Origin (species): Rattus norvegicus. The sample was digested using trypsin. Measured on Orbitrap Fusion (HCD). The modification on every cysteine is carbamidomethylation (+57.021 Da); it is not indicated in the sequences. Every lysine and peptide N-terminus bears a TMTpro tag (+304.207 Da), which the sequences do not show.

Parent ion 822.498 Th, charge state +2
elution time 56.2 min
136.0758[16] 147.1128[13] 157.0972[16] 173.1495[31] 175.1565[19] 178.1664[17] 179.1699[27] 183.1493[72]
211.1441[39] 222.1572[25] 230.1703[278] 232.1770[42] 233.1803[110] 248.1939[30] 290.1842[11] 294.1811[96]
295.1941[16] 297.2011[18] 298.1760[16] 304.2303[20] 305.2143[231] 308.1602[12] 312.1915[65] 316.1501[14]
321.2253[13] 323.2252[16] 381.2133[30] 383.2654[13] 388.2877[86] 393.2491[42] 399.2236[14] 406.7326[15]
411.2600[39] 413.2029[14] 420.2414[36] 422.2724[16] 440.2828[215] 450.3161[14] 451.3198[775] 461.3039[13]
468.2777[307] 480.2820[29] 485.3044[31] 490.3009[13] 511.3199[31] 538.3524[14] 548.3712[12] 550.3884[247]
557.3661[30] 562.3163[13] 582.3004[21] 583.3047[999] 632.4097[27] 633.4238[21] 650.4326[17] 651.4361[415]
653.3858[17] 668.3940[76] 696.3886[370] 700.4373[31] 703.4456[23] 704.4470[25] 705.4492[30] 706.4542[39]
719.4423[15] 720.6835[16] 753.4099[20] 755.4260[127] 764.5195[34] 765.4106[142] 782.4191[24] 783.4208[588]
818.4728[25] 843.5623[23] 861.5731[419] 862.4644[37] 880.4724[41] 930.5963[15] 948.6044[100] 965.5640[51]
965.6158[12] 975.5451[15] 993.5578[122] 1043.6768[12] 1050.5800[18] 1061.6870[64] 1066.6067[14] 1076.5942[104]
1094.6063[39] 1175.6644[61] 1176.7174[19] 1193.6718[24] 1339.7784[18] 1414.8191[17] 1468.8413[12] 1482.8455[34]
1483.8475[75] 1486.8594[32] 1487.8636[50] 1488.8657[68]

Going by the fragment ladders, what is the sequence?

A neutral mass of 1642.981 Da follows from the precursor at m/z 822.498 with charge 2+.

For the y series, read from the C-terminus and start from water plus a proton (19.018):
y1 451.3198: +432.3020 = K(+304.21)
y2 550.3884: +99.0686 = V
y3 651.4361: +101.0477 = T
y4 764.5195: +113.0834 = L/I
y5 861.5731: +97.0536 = P
y6 948.6044: +87.0313 = S
y7 1061.6870: +113.0826 = L/I
y8 1176.7174: +115.0304 = D
Going from the last y ion to the whole peptide (MH+): 467.27 = Y with the terminal +304.21

b ladder (N-terminus first), start = proton (1.007):
b1 468.2777: +467.2704 = Y with the terminal +304.21
b2 583.3047: +115.0270 = D
b3 696.3886: +113.0839 = L/I
b4 783.4208: +87.0322 = S
b5 880.4724: +97.0516 = P
b6 993.5578: +113.0854 = L/I
b7 1094.6063: +101.0485 = T
b8 1193.6718: +99.0655 = V
Last b -> MH+ - H2O (whole peptide): 432.31 = K(+304.21)

The matching sequence is YDLSPITVK, which has a calculated mass of 1642.979 Da. Note that the steps do not separate L from I.

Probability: 0.99
Matched peaks:
136.08  imm(Y)
183.15  int. PI-CO
211.14  int. PI
294.18  int. PIT-H2O
298.18  int. LSP
305.21  tag ion
312.19  int. PIT
316.15  int. DLS
399.22  int. SPIT
411.26  int. LSPI
413.20  int. DLSP
440.28  a1
451.32  y1
468.28  b1
550.39  y2
583.30  b2
633.42  y3-H2O
651.44  y3
668.39  a3
696.39  b3
755.43  a4
764.52  y4
765.41  b4-H2O
783.42  b4
843.56  y5-H2O
861.57  y5
862.46  b5-H2O
880.47  b5
930.60  y6-H2O
948.60  y6
965.56  a6
975.55  b6-H2O
993.56  b6
1043.68  y7-H2O
1061.69  y7
1066.61  a7
1076.59  b7-H2O
1094.61  b7
1175.66  b8-H2O
1176.72  y8
1193.67  b8